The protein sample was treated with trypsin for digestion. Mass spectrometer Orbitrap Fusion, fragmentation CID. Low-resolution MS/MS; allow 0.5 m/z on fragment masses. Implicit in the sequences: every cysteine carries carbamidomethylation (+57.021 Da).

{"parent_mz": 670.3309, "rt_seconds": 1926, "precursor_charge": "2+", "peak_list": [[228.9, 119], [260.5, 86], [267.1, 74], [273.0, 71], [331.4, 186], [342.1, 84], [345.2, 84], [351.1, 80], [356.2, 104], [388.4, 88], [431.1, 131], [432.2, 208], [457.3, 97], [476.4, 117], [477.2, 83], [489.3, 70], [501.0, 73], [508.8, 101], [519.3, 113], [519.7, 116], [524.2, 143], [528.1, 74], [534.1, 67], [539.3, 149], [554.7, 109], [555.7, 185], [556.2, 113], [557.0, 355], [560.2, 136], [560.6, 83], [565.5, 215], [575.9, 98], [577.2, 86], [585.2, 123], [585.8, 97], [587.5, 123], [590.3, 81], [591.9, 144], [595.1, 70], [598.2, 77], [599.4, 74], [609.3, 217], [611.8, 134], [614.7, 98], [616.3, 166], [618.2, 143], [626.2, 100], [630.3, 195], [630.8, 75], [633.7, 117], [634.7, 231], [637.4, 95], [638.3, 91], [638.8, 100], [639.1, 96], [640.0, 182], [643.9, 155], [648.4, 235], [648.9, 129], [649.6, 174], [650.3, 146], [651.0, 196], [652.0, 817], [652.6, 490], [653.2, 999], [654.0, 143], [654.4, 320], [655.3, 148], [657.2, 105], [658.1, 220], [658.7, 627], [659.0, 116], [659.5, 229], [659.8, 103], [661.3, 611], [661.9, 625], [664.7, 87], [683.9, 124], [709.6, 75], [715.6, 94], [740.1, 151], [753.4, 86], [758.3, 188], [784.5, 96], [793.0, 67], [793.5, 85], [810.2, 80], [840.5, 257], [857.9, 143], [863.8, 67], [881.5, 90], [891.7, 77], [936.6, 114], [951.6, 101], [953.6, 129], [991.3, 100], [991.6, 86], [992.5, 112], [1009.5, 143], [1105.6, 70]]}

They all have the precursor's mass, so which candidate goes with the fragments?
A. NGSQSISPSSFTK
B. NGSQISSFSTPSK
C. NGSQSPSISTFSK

(B)

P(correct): 0.99
Explained peaks: 331.4: y(3)+ | 432.2: y(4)+ | 519.3: y(5)+ | 587.5: b(6)+ | 661.3: precursor-H2O++ | 753.4: y(7)+ | 840.5: y(8)+ | 953.6: y(9)+ | 991.6: b(10)-H2O+ | 992.5: b(10)-NH3+ | 1009.5: b(10)+